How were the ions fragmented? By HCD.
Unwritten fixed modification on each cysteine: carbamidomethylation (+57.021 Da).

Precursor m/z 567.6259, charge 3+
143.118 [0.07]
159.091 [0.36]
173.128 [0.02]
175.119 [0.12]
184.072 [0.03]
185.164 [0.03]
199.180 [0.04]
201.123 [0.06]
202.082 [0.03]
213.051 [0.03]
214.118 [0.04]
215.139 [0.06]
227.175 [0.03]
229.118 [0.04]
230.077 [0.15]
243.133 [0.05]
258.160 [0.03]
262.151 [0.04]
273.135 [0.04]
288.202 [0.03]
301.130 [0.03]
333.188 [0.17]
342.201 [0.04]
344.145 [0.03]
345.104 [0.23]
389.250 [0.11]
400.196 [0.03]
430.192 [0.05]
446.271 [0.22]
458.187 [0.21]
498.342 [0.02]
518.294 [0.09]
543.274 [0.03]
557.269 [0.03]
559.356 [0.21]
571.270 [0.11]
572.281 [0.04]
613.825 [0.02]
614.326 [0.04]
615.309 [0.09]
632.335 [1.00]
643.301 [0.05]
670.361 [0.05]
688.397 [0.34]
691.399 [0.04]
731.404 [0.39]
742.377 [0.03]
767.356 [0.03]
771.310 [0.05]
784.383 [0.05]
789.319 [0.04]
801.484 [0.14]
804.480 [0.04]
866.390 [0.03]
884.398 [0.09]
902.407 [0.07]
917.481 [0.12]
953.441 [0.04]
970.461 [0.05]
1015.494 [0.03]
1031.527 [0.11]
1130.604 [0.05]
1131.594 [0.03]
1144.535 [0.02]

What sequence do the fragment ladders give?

The 3+ precursor ion, m/z 567.6259, has neutral mass 1699.856 Da.

y series, C-terminal residue first, counted from water plus a proton (19.018):
y1 175.119: +156.101 = R
y2 288.202: +113.083 = L/I
y3 389.250: +101.048 = T
y4 518.294: +129.044 = E
y5 632.335: +114.041 = N
y6 731.404: +99.069 = V
y7 917.481: +186.077 = W
y8 1031.527: +114.046 = N
Spacing between the final y ion and MH+: 669.34 = a gap that this step does not resolve

The b series goes from the N-terminus, and its starting value is a proton (1.007):
b2 230.077: +229.070 = perhaps D + N (order unknown)
b3 345.104: +115.027 = D
b4 458.187: +113.083 = L/I
b5 571.270: +113.083 = L/I
b7 784.383: +213.113 = perhaps G + R, or N + V (order unknown)
b8 970.461: +186.078 = W

b 571.270 plus y 1031.527 differs from the neutral mass plus two protons by 99.07 = V

From these steps alone: <gap 229.070>DLLVNWVNETLR. L = Leu or Ile.

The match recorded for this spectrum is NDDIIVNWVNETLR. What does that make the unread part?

229.070: ND, 229.070 by calculation
Total: 1699.853 Da calculated, 1699.856 Da from the precursor.

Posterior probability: 99%
Matched peaks: 159.091 -> imm(W) | 175.119 -> y1 | 199.180 -> II-CO internal | 201.123 -> DI-CO internal | 202.082 -> a2 | 213.051 -> b2-NH3 | 214.118 -> VN internal | 215.139 -> TL internal | 227.175 -> II internal | 229.118 -> DI internal | 230.077 -> b2 | 273.135 -> NW-CO internal | 288.202 -> y2 | 301.130 -> NW internal | 342.201 -> DII internal | 344.145 -> DDI internal | 345.104 -> b3 | 389.250 -> y3 | 400.196 -> VNW internal | 430.192 -> a4 | 458.187 -> b4 | 518.294 -> y4 | 543.274 -> a5 | 571.270 -> b5 | 613.825 -> y10-NH3^2 | 614.326 -> y5-H2O | 615.309 -> y5-NH3 | 632.335 -> y5 | 731.404 -> y6 | 767.356 -> b7-NH3 | 784.383 -> b7 | 917.481 -> y7 | 953.441 -> b8-NH3 | 970.461 -> b8 | 1031.527 -> y8